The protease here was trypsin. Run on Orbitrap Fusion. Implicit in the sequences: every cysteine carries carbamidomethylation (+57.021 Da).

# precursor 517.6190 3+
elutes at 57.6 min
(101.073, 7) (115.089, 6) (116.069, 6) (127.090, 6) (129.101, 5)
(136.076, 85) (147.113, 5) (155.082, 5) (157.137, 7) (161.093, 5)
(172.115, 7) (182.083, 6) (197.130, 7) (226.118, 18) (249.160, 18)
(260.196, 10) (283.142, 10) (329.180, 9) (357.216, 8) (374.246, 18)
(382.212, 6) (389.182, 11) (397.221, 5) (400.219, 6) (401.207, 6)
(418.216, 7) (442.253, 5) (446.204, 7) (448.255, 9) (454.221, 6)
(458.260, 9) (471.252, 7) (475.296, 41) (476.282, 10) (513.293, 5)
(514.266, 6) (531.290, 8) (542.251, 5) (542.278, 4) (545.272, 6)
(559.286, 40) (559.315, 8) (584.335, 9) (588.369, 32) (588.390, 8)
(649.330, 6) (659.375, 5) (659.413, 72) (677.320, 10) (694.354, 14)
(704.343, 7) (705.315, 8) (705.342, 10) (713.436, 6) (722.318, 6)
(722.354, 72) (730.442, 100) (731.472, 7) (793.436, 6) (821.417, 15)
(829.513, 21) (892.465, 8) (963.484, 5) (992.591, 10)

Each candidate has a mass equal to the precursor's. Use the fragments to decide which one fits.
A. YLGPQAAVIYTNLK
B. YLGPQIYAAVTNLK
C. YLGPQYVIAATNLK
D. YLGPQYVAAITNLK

The answer is D.

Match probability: 99%
Annotated peaks: y1+ (147.113) | y2+ (260.196) | y3+ (374.246) | y4+ (475.296) | y5+ (588.369) | y6+ (659.413) | y7+ (730.442) | y8+ (829.513) | y9+ (992.591) | b5+ (559.286) | b6+ (722.354) | b7+ (821.417) | b8+ (892.465) | b9+ (963.484) | y1-H2O+ (129.101) | y3-NH3+ (357.216) | y4-NH3+ (458.260) | b5-NH3+ (542.251) | b6-H2O+ (704.343) | b6-NH3+ (705.315) | a2+ (249.160) | a5+ (531.290) | a6+ (694.354) | int. GP (155.082) | int. PQ (226.118) | int. GPQ (283.142) | int. ITN (329.180) | int. PQY (389.182) | int. AITN (400.219) | int. GPQY (446.204) | immonium Y (136.076)